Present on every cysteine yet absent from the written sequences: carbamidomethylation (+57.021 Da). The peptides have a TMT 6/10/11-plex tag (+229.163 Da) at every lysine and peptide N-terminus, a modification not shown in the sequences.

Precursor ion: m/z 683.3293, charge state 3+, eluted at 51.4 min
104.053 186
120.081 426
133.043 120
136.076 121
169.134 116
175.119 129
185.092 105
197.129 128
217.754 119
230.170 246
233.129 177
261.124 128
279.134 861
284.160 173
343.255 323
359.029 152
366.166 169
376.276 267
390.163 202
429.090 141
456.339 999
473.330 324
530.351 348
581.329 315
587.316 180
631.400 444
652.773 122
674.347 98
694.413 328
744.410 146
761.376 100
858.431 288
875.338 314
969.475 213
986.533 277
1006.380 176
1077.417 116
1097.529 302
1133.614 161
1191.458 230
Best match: GFFICDQPYEPVSPY (prob. 0.90)
Elemental formula: C94[13C]4H135N18[15N]O27S; Share of listed intensity explained: 37%; Measured neutral mass: 2046.966 Da; Residues whose order the peaks leave open: G1-F3, C5-D6, P8-V12, P14-Y15
Fragment assignments: F immonium (120.081); C(cam) immonium (133.043); Y immonium (136.076); whole tag (230.170); y2-H2O (261.124); y2 (279.134); internal PVS (284.160); y3 (366.166); internal PYE (390.163); b3 (581.329); b4 (694.413); b6 (969.475); b7 (1097.529)

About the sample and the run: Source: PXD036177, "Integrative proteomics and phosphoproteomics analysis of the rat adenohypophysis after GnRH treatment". The sample was prepared from Rattus norvegicus. Recorded for this sample: material: adenohypophysis; multiplexed conditions: negative control and GnRH (gonadorelin) treated. The protease here was trypsin. The instrument in this experiment was Q Exactive HF; ions were fragmented by HCD.